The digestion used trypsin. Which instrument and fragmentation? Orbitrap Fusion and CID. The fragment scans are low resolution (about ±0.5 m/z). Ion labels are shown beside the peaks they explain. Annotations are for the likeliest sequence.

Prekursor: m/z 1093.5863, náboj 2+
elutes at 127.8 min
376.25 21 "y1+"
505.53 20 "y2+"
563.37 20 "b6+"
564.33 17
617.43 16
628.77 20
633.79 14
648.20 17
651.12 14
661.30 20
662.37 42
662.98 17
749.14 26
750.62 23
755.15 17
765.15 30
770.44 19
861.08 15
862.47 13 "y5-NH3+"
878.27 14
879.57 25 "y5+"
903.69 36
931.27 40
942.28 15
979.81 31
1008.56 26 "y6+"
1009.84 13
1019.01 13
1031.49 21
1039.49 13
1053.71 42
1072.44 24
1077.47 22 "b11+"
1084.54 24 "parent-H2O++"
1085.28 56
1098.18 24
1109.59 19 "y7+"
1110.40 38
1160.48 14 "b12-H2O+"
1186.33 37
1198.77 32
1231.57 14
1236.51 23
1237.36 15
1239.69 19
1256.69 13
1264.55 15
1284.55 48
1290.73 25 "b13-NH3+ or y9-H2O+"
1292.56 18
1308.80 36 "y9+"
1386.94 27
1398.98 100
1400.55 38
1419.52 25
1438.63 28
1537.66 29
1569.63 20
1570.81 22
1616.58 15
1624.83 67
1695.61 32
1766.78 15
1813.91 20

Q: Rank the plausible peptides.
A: AHVLAASVEQATENFLEK[+229.1629] - firm

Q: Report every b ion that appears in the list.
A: b6 and b11.

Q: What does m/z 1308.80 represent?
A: m/z 1308.80, ion y9+, the last 9 residues (QATENFLEK), charge 1+.

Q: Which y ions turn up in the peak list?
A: y1, y2, y5, y6, y7 and y9.

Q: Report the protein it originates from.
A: Catenin alpha-1 (CTNNA1, P35221), residues 58 to 75.